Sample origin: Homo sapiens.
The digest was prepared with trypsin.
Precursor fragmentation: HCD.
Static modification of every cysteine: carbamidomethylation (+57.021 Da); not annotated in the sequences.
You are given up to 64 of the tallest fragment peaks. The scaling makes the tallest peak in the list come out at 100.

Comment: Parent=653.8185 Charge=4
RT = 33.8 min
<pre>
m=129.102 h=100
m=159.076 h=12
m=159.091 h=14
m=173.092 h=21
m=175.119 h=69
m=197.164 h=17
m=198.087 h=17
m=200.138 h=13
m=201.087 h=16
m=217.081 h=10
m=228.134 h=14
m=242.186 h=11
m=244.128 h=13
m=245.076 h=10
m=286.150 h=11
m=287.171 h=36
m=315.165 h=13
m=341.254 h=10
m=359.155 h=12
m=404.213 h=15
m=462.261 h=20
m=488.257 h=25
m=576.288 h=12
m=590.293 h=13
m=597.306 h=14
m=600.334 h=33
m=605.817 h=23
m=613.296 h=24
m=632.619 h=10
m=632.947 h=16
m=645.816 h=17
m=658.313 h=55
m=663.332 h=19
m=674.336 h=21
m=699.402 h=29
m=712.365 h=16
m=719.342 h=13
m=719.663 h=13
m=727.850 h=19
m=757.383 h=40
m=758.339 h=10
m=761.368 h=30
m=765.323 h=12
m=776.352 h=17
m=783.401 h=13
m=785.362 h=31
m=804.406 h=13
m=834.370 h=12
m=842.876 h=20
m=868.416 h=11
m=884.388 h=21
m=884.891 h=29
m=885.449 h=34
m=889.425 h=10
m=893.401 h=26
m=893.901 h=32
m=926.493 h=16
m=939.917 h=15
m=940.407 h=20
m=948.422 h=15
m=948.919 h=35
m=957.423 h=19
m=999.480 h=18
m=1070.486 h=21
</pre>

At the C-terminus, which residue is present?
R, that is, arginine.

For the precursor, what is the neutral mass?
2611.245 Da, i.e. (m/z − 1.00728) × 4.

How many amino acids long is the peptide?
23 residues long.

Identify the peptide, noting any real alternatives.
KIVDSGVQTDDEDATDRSYVSRR
Match confidence: 0.99
Other contenders: none

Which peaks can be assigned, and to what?
y1 (175.119), b2 (242.186), internal SGV (244.128), b3 (341.254), internal VDSG (359.155), y10^3 (404.213), y7^2 (462.261), y10-NH3^2 (597.306), b6 (600.334), y10^2 (605.817), y11^2 (663.332), b7 (699.402), y12-NH3^2 (719.342), y19^3 (719.663), y12^2 (727.850), y13-H2O^2 (776.352), y13^2 (785.362), y14-NH3^2 (834.370), y14^2 (842.876), y15-H2O^2 (884.388), y15-NH3^2 (884.891), y15^2 (893.401), y15^2 iso1 (893.901), y16-H2O^2 (948.422), y16-NH3^2 (948.919), y16^2 (957.423), y19-NH3^2 (1070.486)